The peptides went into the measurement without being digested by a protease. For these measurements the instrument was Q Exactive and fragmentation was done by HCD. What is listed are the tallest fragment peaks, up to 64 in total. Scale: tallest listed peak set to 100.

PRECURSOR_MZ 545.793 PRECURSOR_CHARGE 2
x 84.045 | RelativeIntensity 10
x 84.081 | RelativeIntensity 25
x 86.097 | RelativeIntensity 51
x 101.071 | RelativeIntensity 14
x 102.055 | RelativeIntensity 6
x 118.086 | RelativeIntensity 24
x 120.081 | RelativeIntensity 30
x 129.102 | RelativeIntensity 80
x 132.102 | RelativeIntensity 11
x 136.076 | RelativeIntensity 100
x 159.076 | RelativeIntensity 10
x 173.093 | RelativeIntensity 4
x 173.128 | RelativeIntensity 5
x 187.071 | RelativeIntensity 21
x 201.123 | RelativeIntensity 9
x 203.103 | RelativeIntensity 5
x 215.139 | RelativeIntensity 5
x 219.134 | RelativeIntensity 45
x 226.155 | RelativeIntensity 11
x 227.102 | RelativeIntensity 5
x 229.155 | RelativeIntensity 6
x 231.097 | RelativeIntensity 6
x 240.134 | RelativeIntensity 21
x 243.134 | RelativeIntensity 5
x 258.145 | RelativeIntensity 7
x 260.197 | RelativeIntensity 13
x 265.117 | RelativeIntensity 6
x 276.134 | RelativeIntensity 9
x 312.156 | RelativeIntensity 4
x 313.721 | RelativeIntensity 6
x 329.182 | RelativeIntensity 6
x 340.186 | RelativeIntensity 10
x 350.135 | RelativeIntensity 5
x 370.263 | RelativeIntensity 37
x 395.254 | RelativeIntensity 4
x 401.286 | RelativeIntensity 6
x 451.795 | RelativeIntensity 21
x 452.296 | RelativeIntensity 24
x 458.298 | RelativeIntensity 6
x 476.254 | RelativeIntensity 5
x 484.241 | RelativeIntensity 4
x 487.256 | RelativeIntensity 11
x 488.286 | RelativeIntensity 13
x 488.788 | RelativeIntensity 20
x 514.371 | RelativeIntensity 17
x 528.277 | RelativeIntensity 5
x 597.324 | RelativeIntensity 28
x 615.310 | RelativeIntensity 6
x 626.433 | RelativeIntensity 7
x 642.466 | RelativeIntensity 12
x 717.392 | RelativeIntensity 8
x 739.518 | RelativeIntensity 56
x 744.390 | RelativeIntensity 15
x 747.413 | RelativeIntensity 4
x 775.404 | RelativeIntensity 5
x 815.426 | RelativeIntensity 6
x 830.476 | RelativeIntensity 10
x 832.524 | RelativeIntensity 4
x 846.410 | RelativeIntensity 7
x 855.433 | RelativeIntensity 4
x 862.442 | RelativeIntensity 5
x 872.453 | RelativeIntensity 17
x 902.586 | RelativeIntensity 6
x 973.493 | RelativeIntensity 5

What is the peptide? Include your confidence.
KEPELFQTV
Match probability: 0.99

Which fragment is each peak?
86.10: immonium L/I
219.13: y2
120.08: immonium F
597.32: b5
84.08: immonium K-NH3
118.09: y1
240.13: b2-H2O
872.45: b7
744.39: b6
101.07: immonium Q
487.26: b8^2+
340.19: int(PEL)
84.05: immonium E-H2O
201.12: y2-H2O
258.15: b2
329.18: y3-H2O
815.43: y7-H2O
102.06: immonium E
973.49: b8
476.25: y4-H2O
855.43: b7-NH3
484.24: b4
Further peaks fit a co-eluting peptide: GEYPKLLRL, 2+, precursor 544.83. Ions: y1 132.10, b2 187.07, b3 350.14, y3 401.29, y4 514.37, y5 642.47, y6 739.52, y7 902.59